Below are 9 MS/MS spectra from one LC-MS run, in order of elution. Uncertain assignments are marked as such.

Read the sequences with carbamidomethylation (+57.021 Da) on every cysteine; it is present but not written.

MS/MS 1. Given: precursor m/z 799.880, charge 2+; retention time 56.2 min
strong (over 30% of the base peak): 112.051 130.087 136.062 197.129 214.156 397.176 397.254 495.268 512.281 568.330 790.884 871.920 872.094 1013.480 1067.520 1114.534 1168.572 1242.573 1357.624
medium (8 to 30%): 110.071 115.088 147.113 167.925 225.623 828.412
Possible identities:
  QIDGATGQNAMN(deam)HIK (0.98)
Molecular formula: C65H107N21O24S
Labelled peaks: 147.11 [y1] | 397.25 [y3] | 512.28 [y4] | 828.41 [y7] | 1013.48 [y9] | 1114.53 [y10] | 1242.57 [y12] | 1357.62 [y13] | 130.09 [y1-NH3] | 397.18 [b4-NH3] | 214.16 [a2] | 790.88 [p-H2O 2+] | 110.07 [immonium H]

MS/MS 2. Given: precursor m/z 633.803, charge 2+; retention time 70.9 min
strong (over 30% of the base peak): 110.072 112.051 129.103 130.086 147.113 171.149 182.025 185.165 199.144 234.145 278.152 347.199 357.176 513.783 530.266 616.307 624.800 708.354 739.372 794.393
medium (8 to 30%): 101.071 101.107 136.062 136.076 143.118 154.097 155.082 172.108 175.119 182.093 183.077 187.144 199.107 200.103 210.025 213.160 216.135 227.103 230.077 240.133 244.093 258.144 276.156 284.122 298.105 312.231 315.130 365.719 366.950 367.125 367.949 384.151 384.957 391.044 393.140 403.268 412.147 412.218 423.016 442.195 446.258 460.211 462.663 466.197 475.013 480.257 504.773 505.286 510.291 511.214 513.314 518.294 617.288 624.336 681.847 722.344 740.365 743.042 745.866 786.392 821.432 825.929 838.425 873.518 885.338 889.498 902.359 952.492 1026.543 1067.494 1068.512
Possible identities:
  QADNVN(deam)NYLSK (0.95)
  QADNVNN(deam)YLSK (0.05)
The peaks do not settle the modification site.
Molecular formula: C53H83N15O21
Labelled peaks for the leading candidate: 147.11 [y1] | 234.15 [y2] | 510.29 [y4] | 624.34 [y5] | 739.37 [y6] | 838.43 [y7] | 1067.49 [y9] | 200.10 [b2] | 315.13 [b3] | 129.10 [y1-H2O] | 130.09 [y1-NH3] | 216.14 [y2-H2O] | 722.34 [y6-NH3] | 182.09 [b2-H2O] | 183.08 [b2-NH3] | 298.11 [b3-NH3] | 412.15 [b4-NH3] | 511.21 [b5-NH3] | 902.36 [b8-H2O] | 101.07 [a1] | 172.11 [a2] | 624.80 [p-H2O 2+] | 393.14 [internal N(deam)NY] | 101.11 [immonium K] | 136.08 [immonium Y]

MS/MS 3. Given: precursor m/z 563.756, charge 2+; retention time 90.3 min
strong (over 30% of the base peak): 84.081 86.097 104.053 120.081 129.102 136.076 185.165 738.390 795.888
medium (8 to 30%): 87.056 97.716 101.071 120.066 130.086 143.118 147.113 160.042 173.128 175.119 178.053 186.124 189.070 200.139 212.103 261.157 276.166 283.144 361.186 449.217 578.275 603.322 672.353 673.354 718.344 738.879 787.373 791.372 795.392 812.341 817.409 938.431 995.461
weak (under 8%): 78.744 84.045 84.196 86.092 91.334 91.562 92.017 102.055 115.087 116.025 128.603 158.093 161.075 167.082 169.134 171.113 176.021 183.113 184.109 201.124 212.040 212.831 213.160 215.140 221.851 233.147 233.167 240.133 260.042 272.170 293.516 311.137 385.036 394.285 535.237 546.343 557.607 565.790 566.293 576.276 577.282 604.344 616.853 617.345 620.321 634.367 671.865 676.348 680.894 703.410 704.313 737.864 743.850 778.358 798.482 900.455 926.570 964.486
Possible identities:
  MGFN(deam)NIGMNK (0.90)
Molecular formula: C47H75N13O15S2
Labelled peaks: 147.11 [y1] | 261.16 [y2] | 449.22 [y4] | 676.35 [y6] | 791.37 [y7] | 938.43 [y8] | 995.46 [y9] | 189.07 [b2] | 129.10 [y1-H2O] | 130.09 [y1-NH3] | 161.08 [a2] | 84.08 [immonium K-NH3] | 86.10 [immonium L/I] | 87.06 [immonium N] | 104.05 [immonium M] | 120.08 [immonium F]

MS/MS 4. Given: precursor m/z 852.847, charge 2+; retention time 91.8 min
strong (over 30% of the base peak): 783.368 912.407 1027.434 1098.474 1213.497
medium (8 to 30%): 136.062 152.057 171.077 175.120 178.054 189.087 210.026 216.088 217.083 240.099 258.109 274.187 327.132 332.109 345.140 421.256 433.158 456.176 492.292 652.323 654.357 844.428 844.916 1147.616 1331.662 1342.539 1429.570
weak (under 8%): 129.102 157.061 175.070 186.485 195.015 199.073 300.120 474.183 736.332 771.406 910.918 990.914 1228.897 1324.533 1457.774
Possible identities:
  SSTSEDAN(deam)EMCAFVR (0.99)
Molecular formula: C67H105N19O29S2
Labelled peaks: 175.12 [y1] | 274.19 [y2] | 421.26 [y3] | 492.29 [y4] | 652.32 [y5] | 783.37 [y6] | 912.41 [y7] | 1027.43 [y8] | 1098.47 [y9] | 1213.50 [y10] | 1342.54 [y11] | 1429.57 [y12] | 175.07 [b2] | 1324.53 [y11-H2O] | 157.06 [b2-H2O] | 258.11 [b3-H2O] | 345.14 [b4-H2O] | 474.18 [b5-H2O] | 171.08 [internal ST-H2O] | 189.09 [internal ST] | 199.07 [internal SE-H2O] | 217.08 [internal SE] | 332.11 [internal SED] | 433.16 [internal TSED]

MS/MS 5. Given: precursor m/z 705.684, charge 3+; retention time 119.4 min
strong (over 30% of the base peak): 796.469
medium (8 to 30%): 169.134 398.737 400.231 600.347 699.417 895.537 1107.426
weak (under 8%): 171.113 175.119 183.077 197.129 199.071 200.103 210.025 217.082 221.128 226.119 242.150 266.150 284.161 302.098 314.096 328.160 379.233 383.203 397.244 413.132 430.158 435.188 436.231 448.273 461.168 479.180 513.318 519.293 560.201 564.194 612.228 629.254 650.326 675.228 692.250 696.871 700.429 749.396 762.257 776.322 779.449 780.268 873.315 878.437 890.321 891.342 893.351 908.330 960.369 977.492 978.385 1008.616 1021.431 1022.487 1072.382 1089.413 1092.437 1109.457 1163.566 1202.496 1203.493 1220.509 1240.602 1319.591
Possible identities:
  AQQN(deam)GEFDSEIVPVSIPQR (0.95)
Molecular formula: C91H143N25O33
Labelled peaks: 175.12 [y1] | 400.23 [y3] | 513.32 [y4] | 600.35 [y5] | 699.42 [y6] | 796.47 [y7] | 398.74 [y7 2+] | 895.54 [y8] | 448.27 [y8 2+] | 1008.62 [y9] | 200.10 [b2] | 328.16 [b3] | 629.25 [b6] | 776.32 [b7] | 891.34 [b8] | 978.39 [b9] | 1107.43 [b10] | 1220.51 [b11] | 383.20 [y3-NH3] | 779.45 [y7-NH3] | 183.08 [b2-NH3] | 612.23 [b6-NH3] | 960.37 [b9-H2O] | 1089.41 [b10-H2O] | 1202.50 [b11-H2O] | 1203.49 [b11-NH3] | 169.13 [internal VP-CO] | 197.13 [internal VP] | 199.07 [internal SE-H2O] | 217.08 [internal SE] | 226.12 [internal PQ] | 266.15 [internal PVS-H2O] | 284.16 [internal PVS] | 302.10 [internal N(deam)GE] | 397.24 [internal PVSI] | 430.16 [internal QN(deam)GE] | 479.18 [internal EFDS]

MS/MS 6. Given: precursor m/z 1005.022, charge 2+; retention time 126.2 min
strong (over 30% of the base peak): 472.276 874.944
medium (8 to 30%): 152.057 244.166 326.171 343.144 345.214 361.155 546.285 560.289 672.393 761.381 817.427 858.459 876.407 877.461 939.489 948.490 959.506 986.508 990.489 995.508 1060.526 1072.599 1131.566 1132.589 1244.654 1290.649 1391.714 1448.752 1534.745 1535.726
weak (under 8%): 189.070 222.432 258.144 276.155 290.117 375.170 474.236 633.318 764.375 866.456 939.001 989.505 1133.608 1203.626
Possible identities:
  MKN(deam)GKGFIAALDQSGGSTPK as its M+1 isotope (0.90)
Molecular formula: C86H142N24O29S
Labelled peaks: 244.17 [y2] | 345.21 [y3] | 546.29 [y6] | 633.32 [y7] | 761.38 [y8] | 876.41 [y9] | 989.51 [y10] | 1060.53 [y11] | 1131.57 [y12] | 1244.65 [y13] | 1391.71 [y14] | 1448.75 [y15] | 817.43 [y17 2+] | 874.94 [y18 2+] | 939.00 [y19 2+] | 375.17 [b3] | 560.29 [b5] | 764.38 [b7] | 877.46 [b8] | 948.49 [b9] | 995.51 [p-H2O 2+]

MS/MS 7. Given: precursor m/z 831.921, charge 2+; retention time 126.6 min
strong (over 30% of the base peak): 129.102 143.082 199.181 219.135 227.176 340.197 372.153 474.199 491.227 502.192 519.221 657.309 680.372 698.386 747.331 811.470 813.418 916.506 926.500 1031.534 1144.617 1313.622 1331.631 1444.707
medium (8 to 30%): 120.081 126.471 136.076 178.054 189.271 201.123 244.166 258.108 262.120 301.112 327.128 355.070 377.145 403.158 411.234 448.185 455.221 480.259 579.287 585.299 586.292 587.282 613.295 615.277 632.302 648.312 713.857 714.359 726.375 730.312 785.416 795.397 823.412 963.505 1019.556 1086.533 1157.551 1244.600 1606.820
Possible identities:
  AADNFLDPNKASSLLS (0.99)
Molecular formula: C72H115N19O26
Labelled peaks: 219.14 [y2] | 916.51 [y9] | 1031.53 [y10] | 1144.62 [y11] | 143.08 [b2] | 258.11 [b3] | 372.15 [b4] | 519.22 [b5] | 632.30 [b6] | 747.33 [b7] | 1086.53 [b10] | 1157.55 [b11] | 579.29 [b11 2+] | 1244.60 [b12] | 1331.63 [b13] | 1444.71 [b14] | 201.12 [y2-H2O] | 502.19 [b5-NH3] | 615.28 [b6-NH3] | 730.31 [b7-NH3] | 1313.62 [b13-H2O] | 657.31 [b13-H2O 2+] | 713.86 [b14-H2O 2+] | 491.23 [a5] | 823.41 [p-NH3 2+] | 199.18 [internal LL-CO] | 227.18 [internal LL] | 262.12 [internal NF] | 301.11 [internal ADN] | 327.13 [internal DPN] | 340.20 [internal PNK] | 377.15 [internal DNF] | 411.23 [internal PNKA] | 448.19 [internal ADNF] | 585.30 [internal PNKASS] | 120.08 [immonium F] | 714.36 [b14-H2O 2+ isotope]

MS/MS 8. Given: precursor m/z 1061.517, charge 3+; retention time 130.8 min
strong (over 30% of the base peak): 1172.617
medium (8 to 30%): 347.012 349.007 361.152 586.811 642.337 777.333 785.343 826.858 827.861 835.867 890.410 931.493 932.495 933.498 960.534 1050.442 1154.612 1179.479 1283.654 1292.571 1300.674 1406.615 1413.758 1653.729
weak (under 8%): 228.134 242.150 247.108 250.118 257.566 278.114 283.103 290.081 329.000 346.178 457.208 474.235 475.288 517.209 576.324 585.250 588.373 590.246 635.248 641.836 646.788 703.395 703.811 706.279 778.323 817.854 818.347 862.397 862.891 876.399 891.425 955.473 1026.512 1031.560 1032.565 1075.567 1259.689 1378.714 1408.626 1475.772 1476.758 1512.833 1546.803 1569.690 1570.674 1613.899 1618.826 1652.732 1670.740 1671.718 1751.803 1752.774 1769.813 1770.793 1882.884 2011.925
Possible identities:
  N(-nh3)NAGTGHAALCELNYTVLQPDGSIDIEKAK (0.35)
  NN(-nh3)AGTGHAALCELNYTVLQPDGSIDIEKAK (0.35)
The peaks do not settle the modification site.
Labelled peaks for the leading candidate: 475.29 [y4] | 588.37 [y5] | 703.40 [y6] | 960.53 [y9] | 1075.57 [y10] | 1172.62 [y11] | 586.81 [y11 2+] | 1300.67 [y12] | 1413.76 [y13] | 1512.83 [y14] | 1613.90 [y15] | 283.10 [b3] | 635.25 [b7] | 777.33 [b9] | 890.41 [b10] | 1050.44 [b11] | 1179.48 [b12] | 590.25 [b12 2+] | 1292.57 [b13] | 646.79 [b13 2+] | 1406.62 [b14] | 703.81 [b14 2+] | 1569.69 [b15] | 785.34 [b15 2+] | 1670.74 [b16] | 835.87 [b16 2+] | 1769.81 [b17] | 1882.88 [b18] | 1154.61 [y11-H2O] | 1283.65 [y12-NH3] | 641.84 [y12-H2O 2+] | 642.34 [y12-NH3 2+] | 517.21 [b11-NH3 2+] | 1652.73 [b16-H2O] | 826.86 [b16-H2O 2+] | 1751.80 [b17-H2O] | 1752.77 [b17-NH3] | 876.40 [b17-H2O 2+] | 228.13 [internal LN] | 242.15 [internal LQ] | 250.12 [internal NY-CO] | 278.11 [internal NY] | 290.08 [internal CE] | 585.25 [internal PDGSID]

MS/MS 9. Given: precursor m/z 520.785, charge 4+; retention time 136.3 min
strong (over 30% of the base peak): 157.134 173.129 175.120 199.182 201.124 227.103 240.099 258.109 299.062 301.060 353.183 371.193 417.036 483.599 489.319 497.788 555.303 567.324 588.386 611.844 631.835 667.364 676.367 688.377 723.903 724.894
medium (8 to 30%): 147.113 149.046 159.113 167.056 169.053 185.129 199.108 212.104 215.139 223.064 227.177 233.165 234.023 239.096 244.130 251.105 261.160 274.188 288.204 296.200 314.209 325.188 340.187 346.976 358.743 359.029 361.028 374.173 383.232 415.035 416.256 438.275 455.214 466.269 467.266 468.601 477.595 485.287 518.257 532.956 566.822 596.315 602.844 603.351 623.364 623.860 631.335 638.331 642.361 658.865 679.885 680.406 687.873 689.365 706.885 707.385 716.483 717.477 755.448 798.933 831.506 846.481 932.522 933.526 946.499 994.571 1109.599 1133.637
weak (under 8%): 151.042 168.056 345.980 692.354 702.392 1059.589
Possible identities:
  EQLIFPEIDYDKVSKVR as its M+1 isotope (0.99)
Molecular formula: C95H151N23O29
Labelled peaks: 175.12 [y1] | 274.19 [y2] | 489.32 [y4] | 588.39 [y5] | 716.48 [y6] | 358.74 [y6 2+] | 831.51 [y7] | 416.26 [y7 2+] | 994.57 [y8] | 497.79 [y8 2+] | 1109.60 [y9] | 555.30 [y9 2+] | 611.84 [y10 2+] | 676.37 [y11 2+] | 724.89 [y12 2+] | 483.60 [y12 3+] | 258.11 [b2] | 371.19 [b3] | 602.84 [y10-H2O 2+] | 667.36 [y11-H2O 2+] | 240.10 [b2-H2O] | 353.18 [b3-H2O] | 466.27 [b4-H2O] | 340.19 [internal PEI] | 374.17 [internal FPE] | 455.21 [internal PEID] | 603.35 [y10-H2O 2+ isotope]

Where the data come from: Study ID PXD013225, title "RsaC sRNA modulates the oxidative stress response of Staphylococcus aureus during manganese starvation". Sample species: Staphylococcus aureus. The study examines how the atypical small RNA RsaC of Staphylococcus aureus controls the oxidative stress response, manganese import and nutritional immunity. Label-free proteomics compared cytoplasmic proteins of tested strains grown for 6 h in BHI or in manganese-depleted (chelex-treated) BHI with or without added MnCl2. The sample: material: cytoplasmic proteins; method: label-free nanoLC-MS/MS. Enzyme: trypsin.